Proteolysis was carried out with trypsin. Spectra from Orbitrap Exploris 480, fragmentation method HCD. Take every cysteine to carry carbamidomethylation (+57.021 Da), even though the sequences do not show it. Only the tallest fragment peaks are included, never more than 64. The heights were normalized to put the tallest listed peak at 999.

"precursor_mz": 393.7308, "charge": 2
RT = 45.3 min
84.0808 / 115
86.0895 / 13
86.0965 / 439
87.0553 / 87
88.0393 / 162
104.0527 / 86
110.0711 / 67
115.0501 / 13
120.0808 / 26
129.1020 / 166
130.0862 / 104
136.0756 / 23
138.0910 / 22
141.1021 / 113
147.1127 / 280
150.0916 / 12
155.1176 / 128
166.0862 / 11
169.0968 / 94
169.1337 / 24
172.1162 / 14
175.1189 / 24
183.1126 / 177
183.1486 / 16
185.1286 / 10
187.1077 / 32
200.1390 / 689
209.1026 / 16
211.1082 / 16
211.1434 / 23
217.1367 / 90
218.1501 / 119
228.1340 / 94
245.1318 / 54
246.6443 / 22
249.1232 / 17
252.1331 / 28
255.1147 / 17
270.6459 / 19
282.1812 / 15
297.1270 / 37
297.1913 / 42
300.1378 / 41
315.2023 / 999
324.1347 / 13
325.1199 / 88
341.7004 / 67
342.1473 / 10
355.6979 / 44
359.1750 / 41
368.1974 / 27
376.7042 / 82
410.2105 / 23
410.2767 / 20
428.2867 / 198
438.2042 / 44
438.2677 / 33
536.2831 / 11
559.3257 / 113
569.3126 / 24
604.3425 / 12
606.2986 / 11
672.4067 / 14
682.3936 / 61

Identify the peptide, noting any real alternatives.
NLMIPAK
Probability: 99%

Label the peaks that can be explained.
147.1127 is y1; 218.1501 is y2; 315.2023 is y3; 428.2867 is y4; 559.3257 is y5; 672.4067 is y6; 228.1340 is b2; 359.1750 is b3; 569.3126 is b5; 129.1020 is y1-H2O; 130.0862 is y1-NH3; 297.1913 is y3-H2O; 410.2767 is y4-H2O; 211.1082 is b2-NH3; 342.1473 is b3-NH3; 87.0553 is a1; 200.1390 is a2; 141.1021 is internal PA-CO; 169.0968 is internal PA; 183.1486 is internal IP-CO; 211.1434 is internal IP; 217.1367 is internal LM-CO; 245.1318 is internal LM; 282.1812 is internal IPA; 84.0808 is imm. K-NH3; 86.0965 is imm. L/I; 104.0527 is imm. M